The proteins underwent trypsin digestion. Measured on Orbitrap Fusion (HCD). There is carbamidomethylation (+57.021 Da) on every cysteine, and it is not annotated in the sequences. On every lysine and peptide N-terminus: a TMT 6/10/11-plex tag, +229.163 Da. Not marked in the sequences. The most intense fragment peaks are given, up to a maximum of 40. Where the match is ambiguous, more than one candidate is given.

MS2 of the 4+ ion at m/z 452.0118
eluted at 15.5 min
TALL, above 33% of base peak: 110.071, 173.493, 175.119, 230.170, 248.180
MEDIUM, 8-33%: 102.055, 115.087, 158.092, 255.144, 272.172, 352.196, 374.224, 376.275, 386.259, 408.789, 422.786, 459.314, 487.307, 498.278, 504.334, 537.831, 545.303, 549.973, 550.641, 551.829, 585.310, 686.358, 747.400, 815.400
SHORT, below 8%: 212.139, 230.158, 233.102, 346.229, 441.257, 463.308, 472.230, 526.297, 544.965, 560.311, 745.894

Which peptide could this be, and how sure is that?
GSIKEETSSRPR, very strong, 99%

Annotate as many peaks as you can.
230.170 -> whole tag, 175.119 -> y1, 487.307 -> b3, 422.786 -> b4(2+), 374.224 -> b2, 272.172 -> y2, 459.314 -> a3, 815.400 -> y7-NH3, 551.829 -> b6(2+), 585.310 -> y5-NH3, 686.358 -> y6-NH3, 352.196 -> y6(2+), 255.144 -> y2-NH3, 102.055 -> imm. E, 498.278 -> y4-NH3, 158.092 -> y1-NH3, 472.230 -> y8-H2O(2+), 346.229 -> a2